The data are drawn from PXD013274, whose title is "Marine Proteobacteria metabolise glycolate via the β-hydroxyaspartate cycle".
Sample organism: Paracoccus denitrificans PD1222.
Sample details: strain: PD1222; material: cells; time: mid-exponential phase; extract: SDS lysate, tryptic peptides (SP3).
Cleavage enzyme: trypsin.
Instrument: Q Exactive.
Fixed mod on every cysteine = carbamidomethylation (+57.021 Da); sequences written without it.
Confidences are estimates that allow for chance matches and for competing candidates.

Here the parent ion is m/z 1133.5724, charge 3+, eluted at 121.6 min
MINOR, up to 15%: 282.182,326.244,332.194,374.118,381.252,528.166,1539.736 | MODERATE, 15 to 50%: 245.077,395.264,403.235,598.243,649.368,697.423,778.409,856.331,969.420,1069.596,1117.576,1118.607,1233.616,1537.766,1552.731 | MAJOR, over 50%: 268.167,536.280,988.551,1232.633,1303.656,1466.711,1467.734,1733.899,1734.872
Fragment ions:
332.194 y3 +NAK
536.280 y5 +GF
649.368 y6 +I
778.409 y7 +E
988.551 y9 +PL
1117.576 y10 +E
1232.633 y11 +D
1303.656 y12 +A
1466.711 y13 +Y
1537.766 y14 +A
1733.899 y16 +PV
326.244 b3 +LVL
697.423 b7
1552.731 b16
395.264 b4-H2O
245.077 internal DE
268.167 internal PVA
374.118 internal DEE
381.252 internal LPVA
Best match: LVLSVNAPDAGAADEELPVAYADEPLEIGFNAK (prob. 90%)
Elemental formula: C152H236N36O52; Calculated mass: 3397.6929 Da; Precursor mass error: +0.7 ppm; Neutral mass: 3397.695 Da; Order not fixed by the main ion series: L1-L3, S4-A7, P8-E16, P18-V19, P25-L26, G29-F30, N31-K33